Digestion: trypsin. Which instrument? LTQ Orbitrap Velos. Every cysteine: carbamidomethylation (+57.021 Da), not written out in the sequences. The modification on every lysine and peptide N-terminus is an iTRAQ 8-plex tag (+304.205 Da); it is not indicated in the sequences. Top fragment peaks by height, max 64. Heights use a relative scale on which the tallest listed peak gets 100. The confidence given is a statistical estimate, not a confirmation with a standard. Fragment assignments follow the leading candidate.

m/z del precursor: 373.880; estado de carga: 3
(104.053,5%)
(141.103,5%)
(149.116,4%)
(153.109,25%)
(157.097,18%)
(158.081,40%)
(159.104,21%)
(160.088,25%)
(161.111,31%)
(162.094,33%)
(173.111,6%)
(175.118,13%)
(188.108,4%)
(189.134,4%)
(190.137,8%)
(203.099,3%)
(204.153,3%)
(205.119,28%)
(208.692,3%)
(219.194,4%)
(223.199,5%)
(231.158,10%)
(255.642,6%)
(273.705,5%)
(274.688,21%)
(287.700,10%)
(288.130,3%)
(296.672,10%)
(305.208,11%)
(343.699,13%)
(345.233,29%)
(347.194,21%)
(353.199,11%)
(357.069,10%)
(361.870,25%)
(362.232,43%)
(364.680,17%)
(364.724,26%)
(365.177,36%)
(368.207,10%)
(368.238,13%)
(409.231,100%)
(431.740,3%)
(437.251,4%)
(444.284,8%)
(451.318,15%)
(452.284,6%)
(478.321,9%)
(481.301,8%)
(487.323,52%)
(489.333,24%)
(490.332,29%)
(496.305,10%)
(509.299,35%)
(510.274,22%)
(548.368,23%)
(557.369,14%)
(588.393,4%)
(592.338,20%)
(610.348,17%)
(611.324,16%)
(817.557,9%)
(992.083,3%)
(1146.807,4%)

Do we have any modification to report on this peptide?
The answer is no.

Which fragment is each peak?
175.118 y1 +R; 409.231 y3 +PH; 205.119 y3^2+; 510.274 y4 +T; 255.642 y4^2+; 611.324 y5 +T; 362.232 b1 +G; 509.299 b2 +F; 610.348 b3 +T; 592.338 b3-18; 481.301 a2; 368.207 precursor-17^3+

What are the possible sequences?
#1 GFTTPHR | 95%

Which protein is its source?
Cation-transporting P-type ATPase N-terminal domain-containing protein (PTTT1_LOCUS46317, A0A8J9T508), residues 38 to 44.

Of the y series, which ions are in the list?
y1, y3, y4 and y5.